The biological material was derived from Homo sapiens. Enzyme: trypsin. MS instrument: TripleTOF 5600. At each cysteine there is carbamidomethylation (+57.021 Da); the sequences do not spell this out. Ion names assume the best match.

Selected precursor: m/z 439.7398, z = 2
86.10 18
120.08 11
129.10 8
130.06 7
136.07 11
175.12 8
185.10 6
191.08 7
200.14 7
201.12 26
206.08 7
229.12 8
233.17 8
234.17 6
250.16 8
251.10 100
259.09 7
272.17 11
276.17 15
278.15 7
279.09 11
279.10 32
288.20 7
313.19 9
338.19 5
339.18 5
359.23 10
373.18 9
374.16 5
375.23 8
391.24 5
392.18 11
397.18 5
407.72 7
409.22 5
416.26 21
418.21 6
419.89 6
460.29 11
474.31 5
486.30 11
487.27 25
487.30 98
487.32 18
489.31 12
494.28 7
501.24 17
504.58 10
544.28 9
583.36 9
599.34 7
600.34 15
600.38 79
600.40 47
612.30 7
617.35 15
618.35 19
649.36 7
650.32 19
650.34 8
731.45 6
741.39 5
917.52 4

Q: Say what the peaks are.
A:
Imm-L/I 86.10
Imm-Y 136.07
a2+ 251.10
b2+ 279.10
y2+ 288.20
int. LAQ 313.19
b3+ 392.18
y3+ 416.26
y4+ 487.30
y5-NH3+ 583.36
y5+ 600.38

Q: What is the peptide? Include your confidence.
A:
- DYLAQIR (confidence 95%)

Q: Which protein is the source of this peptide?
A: Ras association domain-containing protein 8 (RASSF8, Q8NHQ8), residues 260 to 266.

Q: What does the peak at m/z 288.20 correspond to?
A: mz=288.20; ion=y2+; description=the last 2 residues (IR), charge 1+

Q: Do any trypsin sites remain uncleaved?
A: The peptide contains none.

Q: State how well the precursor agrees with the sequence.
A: -0.8 ppm, based on a calculated m/z of 439.7402.